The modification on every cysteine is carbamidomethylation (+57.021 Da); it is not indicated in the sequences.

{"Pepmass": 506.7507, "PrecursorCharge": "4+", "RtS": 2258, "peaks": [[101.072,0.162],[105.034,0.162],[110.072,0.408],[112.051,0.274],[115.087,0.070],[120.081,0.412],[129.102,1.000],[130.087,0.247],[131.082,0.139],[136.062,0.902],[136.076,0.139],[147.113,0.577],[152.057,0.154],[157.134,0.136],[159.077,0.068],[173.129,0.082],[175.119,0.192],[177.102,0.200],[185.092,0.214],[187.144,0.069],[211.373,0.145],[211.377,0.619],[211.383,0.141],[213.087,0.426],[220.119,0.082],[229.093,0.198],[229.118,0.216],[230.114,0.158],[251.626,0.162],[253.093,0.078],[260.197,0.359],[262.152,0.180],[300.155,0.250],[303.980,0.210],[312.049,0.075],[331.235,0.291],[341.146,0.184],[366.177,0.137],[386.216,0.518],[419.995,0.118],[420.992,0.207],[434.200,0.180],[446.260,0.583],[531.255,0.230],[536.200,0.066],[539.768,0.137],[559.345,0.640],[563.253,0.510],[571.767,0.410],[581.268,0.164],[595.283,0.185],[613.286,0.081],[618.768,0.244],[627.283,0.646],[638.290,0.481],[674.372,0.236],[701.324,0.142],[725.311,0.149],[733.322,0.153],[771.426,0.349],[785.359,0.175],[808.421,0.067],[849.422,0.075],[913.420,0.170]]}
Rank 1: KM[Oxidation]NGTLDHPDQPDLDAIK (99%)
Precursor error: +2.8 ppm
Matched intensity: 47%
Bond coverage: 9 of 17
Species: Mus musculus
Neutral mass: 2022.974 Da
Stretches of unproven order: K1-H8, P9-D10
Ions assigned: y1 (147.113); y2 (260.197); y3 (331.235); y4 (446.260); y5 (559.345); y6 (674.372); y7 (771.426); y7++ (386.216); b8 (913.420); b10++ (563.253); b11++ (627.283); b13++ (733.322); y1-H2O (129.102); y1-NH3 (130.087); b8-CH4SO (849.422); b11-NH3++ (618.768); int(LDA) (300.155); int(PDQ) (341.146); int(LDH) (366.177); imm. Q (101.072); imm. H (110.072)

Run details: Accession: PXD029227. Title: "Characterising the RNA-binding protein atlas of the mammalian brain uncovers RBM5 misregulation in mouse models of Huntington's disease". This one is from Mus musculus. Sample details: material: brain hemisphere dissociated cells; genotype: wild type (R6/2 littermate); treatment: UV cross-linked (254 nm); extract: oligo(dT) pull-down of RNA-bound peptides; method: Q Exactive HF, C18 nanoLC, DDA. Digest: trypsin. MS2 fragmentation method: HCD.